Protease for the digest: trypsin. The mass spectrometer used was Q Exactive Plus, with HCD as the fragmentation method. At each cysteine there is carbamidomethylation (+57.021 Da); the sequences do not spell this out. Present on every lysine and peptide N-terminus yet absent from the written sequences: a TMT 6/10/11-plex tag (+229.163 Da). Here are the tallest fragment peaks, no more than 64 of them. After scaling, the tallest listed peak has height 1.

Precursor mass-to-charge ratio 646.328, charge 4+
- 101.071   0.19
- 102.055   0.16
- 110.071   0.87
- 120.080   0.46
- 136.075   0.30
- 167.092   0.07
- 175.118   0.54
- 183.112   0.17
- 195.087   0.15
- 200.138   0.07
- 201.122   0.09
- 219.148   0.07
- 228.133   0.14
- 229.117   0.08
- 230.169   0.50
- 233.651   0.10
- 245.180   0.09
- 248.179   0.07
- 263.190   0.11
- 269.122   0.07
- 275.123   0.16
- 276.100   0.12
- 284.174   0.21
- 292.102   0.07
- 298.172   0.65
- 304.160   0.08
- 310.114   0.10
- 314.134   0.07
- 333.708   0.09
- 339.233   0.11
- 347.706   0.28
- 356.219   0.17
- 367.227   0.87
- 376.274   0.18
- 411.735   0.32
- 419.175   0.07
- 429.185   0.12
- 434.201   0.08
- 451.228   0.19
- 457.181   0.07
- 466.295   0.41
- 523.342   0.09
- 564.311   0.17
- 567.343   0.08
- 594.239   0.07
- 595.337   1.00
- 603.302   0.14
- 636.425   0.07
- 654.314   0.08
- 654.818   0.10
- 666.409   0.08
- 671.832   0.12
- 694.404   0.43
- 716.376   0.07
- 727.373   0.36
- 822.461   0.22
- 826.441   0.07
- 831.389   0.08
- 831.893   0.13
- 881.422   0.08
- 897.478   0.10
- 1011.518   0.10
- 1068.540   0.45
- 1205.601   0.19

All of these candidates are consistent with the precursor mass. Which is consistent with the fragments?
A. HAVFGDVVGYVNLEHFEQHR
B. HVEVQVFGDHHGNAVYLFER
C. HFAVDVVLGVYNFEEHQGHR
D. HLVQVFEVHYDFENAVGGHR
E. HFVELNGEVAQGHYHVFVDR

HVEVQVFGDHHGNAVYLFER, choice B. The b and y ions that match come to 3 for A, 22 for B, 2 for C, 2 for D and 3 for E.

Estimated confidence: near certain, 99%
Fragment matches:
- imm(Q), 101.07
- imm(E), 102.06
- imm(H), 110.07
- imm(F), 120.08
- imm(Y), 136.08
- HG-CO internal, 167.09
- y1, 175.12
- HG internal, 195.09
- VQ-CO internal, 200.14
- VE-CO internal, 201.12
- VQ internal, 228.13
- VE internal, 229.12
- whole tag, 230.17
- b2++, 233.65
- HH internal, 275.12
- b3++, 298.17
- y2, 304.16
- GDH internal, 310.11
- a1, 339.23
- b4++, 347.71
- b1, 367.23
- b5++, 411.74
- y3-NH3, 434.20
- y3, 451.23
- FGDH internal, 457.18
- b2, 466.30
- y4, 564.31
- a3, 567.34
- b3, 595.34
- y10++, 603.30
- a4, 666.41
- y11++, 671.83
- b4, 694.40
- y5, 727.37
- b5, 822.46
- y6, 826.44
- y14++, 831.39
- y14++ M+1, 831.89
- y7, 897.48
- y8, 1011.52
- y9, 1068.54
- y10, 1205.60